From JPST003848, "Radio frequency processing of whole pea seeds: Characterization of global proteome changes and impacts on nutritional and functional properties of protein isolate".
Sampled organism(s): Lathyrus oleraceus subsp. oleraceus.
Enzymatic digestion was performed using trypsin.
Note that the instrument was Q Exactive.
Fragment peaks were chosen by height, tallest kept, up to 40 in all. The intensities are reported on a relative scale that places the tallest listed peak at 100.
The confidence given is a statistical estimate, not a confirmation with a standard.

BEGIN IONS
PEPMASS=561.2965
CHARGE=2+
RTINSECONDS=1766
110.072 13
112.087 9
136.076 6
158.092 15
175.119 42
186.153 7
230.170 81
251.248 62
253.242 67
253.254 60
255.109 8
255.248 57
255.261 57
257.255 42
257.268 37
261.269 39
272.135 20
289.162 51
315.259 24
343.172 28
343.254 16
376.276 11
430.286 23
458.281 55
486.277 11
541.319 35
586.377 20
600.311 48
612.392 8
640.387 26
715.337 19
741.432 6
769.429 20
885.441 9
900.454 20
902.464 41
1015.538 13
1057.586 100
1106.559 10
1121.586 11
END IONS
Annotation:
m/z 230.170: whole tag
m/z 458.281: b2+
m/z 289.162: y2+
m/z 600.311: y5-CH4SO+
m/z 175.119: y1+
m/z 541.319: b3-CH4SO+
m/z 640.387: b4-CH4SO+
m/z 315.259: a1+
m/z 430.286: a2+
m/z 769.429: b5-CH4SO+
m/z 272.135: y2-NH3+
m/z 715.337: y6-CH4SO+
m/z 343.254: b1+
m/z 158.092: y1-NH3+
m/z 1121.586: precursor+
m/z 112.087: immonium R-NH3
Putative peptide: [+229.1629]-IDM[+15.9949]VENR 0.98
Formula: C43[13C]4H81N12[15N]O16S
Calculated mass: 1120.5749 Da
Error: +3.1 ppm
Share of listed intensity explained: 40%
Cleavages seen: 4 of 6
Residues whose order the peaks leave open: M3-E5